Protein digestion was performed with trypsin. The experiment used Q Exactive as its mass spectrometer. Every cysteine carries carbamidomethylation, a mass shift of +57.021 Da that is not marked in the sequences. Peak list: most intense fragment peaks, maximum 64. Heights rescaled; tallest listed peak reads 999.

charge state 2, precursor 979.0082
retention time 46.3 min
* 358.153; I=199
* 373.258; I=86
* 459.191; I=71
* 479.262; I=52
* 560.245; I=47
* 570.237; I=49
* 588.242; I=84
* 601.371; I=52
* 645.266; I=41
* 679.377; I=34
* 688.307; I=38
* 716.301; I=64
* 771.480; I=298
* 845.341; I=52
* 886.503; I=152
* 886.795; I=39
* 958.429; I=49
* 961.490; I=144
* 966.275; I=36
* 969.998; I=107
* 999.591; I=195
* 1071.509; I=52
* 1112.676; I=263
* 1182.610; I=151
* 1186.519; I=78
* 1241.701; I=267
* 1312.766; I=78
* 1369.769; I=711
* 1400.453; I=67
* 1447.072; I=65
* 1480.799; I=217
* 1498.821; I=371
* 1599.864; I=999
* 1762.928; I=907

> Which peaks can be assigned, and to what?
y3 = 373.258; y5 = 601.371; y7 = 771.480; y8 = 886.503; y9 = 999.591; y10 = 1112.676; y11 = 1241.701; y12 = 1312.766; y13 = 1369.769; y14 = 1498.821; y15 = 1599.864; y16 = 1762.928; b3 = 358.153; b4 = 459.191; b5 = 588.242; b6 = 645.266; b7 = 716.301; b8 = 845.341; b9 = 958.429; b10 = 1071.509; b11 = 1186.519; y14-H2O = 1480.799; b5-H2O = 570.237; a5 = 560.245; a7 = 688.307; parent-H2O²⁺ = 969.998

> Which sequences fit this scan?
* GHYTEGAELIDAVLDVVR	0.99

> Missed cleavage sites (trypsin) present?
No site was missed.

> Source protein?
Tubulin beta-6 chain (TUBB6, P29514), residues 104 to 121 (other genes whose proteins hold it: 4).

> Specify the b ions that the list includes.
b3, b4, b5, b6, b7, b8, b9, b10 and b11.